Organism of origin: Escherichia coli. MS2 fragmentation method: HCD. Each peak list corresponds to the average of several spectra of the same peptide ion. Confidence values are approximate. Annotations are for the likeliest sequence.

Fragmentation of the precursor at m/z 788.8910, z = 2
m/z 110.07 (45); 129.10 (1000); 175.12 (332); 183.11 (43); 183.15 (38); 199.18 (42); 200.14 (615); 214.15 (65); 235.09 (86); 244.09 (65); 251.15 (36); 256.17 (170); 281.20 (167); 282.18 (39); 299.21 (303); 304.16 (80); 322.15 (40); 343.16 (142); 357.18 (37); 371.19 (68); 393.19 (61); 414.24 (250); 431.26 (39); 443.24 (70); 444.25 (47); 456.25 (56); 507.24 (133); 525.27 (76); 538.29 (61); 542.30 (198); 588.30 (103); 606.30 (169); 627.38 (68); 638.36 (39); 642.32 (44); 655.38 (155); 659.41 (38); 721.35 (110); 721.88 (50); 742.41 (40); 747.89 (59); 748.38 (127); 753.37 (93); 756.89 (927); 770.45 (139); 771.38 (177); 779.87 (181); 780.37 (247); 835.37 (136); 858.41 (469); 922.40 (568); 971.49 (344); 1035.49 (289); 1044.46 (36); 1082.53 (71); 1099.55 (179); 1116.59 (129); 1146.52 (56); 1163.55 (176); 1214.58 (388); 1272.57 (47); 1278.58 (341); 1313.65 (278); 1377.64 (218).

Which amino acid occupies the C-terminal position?
Arginine, written R.

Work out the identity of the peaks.
175.12: y1 +R
322.15: y2 +M(ox)
393.19: y3 +A
507.24: y4 +N
606.30: y5 +V
835.37: y7 +ND
922.40: y8 +S
1035.49: y9 +L
1163.55: y10 +Q
1278.58: y11 +D
1377.64: y12 +V
753.37: y13(2+) +K
200.14: b2 +AK
299.21: b3 +V
414.24: b4 +D
655.38: b6 +QL
742.41: b7 +S
971.49: b9 +ND
443.24: y4-CH4SO
542.30: y5-CH4SO
771.38: y7-CH4SO
858.41: y8-CH4SO
1099.55: y10-CH4SO
1146.52: y10-NH3
1214.58: y11-CH4SO
1313.65: y12-CH4SO
183.11: b2-NH3
281.20: b3-H2O
282.18: b3-NH3
525.27: b5-NH3
638.36: b6-NH3
627.38: a6
756.89: prec-CH4SO(2+)
244.09: int DQ
343.16: int VDQ
357.18: int DQL
456.25: int VDQL

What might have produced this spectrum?
AKVDQLSNDVNAM(ox)R
Est. probability: 99%

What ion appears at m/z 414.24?
The ion at m/z 414.24 is b4, corresponding to the first 4 residues (AKVD), charge 1+.

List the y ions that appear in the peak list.
y1, y2, y3, y4, y5, y7, y8, y9, y10, y11, y12 and y13.